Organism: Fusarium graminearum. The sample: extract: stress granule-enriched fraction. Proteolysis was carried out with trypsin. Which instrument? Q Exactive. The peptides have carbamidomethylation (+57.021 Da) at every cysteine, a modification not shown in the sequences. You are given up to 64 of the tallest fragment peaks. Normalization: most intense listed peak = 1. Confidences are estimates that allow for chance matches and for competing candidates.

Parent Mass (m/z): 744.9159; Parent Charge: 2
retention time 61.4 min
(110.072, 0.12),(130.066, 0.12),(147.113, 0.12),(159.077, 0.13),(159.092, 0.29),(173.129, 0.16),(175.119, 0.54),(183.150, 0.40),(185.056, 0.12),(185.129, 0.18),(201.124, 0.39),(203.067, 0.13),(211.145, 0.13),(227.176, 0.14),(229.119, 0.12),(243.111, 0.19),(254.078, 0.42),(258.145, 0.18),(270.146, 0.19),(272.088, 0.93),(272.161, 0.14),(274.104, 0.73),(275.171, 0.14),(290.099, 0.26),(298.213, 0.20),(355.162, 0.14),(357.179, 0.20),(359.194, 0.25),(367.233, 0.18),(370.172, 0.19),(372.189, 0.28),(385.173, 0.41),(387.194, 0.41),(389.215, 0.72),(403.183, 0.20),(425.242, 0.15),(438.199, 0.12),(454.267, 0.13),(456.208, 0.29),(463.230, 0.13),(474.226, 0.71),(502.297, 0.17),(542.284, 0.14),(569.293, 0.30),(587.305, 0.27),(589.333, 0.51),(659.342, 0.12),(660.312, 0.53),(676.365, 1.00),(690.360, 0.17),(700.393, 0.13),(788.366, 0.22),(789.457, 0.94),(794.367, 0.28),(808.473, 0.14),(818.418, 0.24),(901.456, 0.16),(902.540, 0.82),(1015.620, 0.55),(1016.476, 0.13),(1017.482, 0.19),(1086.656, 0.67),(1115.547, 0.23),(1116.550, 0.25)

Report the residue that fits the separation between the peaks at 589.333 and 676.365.
The spacing of 87.032 matches serine (S), whose residue mass is 87.032.

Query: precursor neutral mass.
Computed: 1487.817 Da. Method: (m/z − 1.00728) × 2.

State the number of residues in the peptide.
It has 14 residues.

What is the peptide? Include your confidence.
DSSIALLLSSINQK
Match probability: 0.99

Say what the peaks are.
147.11,y1
173.13,internal SI-CO
185.06,b2-H2O
185.13,internal IA
201.12,internal SI
203.07,b2
227.18,internal LL
243.11,internal NQ
258.15,y2-NH3
272.09,b3-H2O
272.16,internal SIA
275.17,y2
290.10,b3
298.21,internal IAL
359.19,internal SSIA
372.19,y3-NH3
385.17,b4-H2O
389.22,y3
403.18,b4
456.21,b5-H2O
474.23,b5
502.30,y4
569.29,b6-H2O
587.31,b6
589.33,y5
659.34,y6-NH3
676.37,y6
700.39,b7
789.46,y7
902.54,y8
1015.62,y9
1086.66,y10
Another precursor seems to contribute: TGDLLDNVPVHELNQPIVDLQWSPDR (4+), giving b2 159.08, y1 175.12, b3 274.10, y5 660.31, y6 788.37, y7 901.46, y8 1016.48, y9 1115.55